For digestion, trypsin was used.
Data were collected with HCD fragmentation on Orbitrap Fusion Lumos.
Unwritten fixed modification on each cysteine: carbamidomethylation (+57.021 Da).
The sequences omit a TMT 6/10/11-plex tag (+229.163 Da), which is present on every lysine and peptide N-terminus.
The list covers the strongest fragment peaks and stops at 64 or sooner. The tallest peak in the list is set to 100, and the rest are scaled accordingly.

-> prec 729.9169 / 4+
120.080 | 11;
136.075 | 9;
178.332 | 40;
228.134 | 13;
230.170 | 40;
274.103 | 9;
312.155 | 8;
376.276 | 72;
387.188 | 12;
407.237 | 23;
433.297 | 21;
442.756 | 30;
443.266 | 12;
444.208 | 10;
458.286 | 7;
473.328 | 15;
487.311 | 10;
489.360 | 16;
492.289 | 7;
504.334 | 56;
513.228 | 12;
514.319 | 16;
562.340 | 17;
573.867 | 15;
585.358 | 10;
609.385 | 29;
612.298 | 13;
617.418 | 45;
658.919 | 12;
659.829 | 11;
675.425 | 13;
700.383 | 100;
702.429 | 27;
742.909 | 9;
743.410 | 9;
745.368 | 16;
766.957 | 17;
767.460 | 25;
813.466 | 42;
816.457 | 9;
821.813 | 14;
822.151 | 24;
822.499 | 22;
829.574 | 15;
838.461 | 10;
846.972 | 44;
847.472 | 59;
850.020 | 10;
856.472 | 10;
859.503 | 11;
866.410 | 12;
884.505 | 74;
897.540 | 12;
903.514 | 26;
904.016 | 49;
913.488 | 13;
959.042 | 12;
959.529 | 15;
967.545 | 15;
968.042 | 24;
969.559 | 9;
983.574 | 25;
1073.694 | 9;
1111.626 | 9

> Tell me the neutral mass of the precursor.
(m/z − 1.00728) × 4 = 2915.638 Da.

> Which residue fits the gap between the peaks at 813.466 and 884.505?
Spacing 71.039 -> alanine (A), residue mass 71.037.

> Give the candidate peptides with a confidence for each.
NVAADIAVQLCESVANKLEGK
Confidence: almost certain, 99%

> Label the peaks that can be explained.
228.13 [int(VQ)], 230.17 [tag ion], 376.28 [y1], 387.19 [int(ESVA)], 433.30 [y2], 514.32 [b3], 562.34 [y3], 573.87 [y6^2+], 585.36 [b4], 609.39 [y7^2+], 658.92 [y8^2+], 675.43 [y4], 700.38 [b5], 702.43 [y9^2+], 766.96 [y10^2+], 767.46 [y10^2+ isotope], 813.47 [b6], 838.46 [y11-NH3^2+], 846.97 [y11^2+], 847.47 [y11^2+ isotope], 884.51 [b7], 903.51 [y12^2+], 904.02 [y12^2+ isotope], 967.55 [y13^2+], 968.04 [y13^2+ isotope], 983.57 [b8], 1111.63 [b9]

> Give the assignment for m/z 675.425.
m/z 675.425 is labelled y4, which refers to the last 4 residues (LEGK), charge 1+.

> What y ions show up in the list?
y1, y2, y3, y4, y6, y7, y8, y9, y10, y11, y12 and y13.

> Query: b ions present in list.
b3, b4, b5, b6, b7, b8 and b9.

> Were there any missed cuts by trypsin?
1, namely after K17.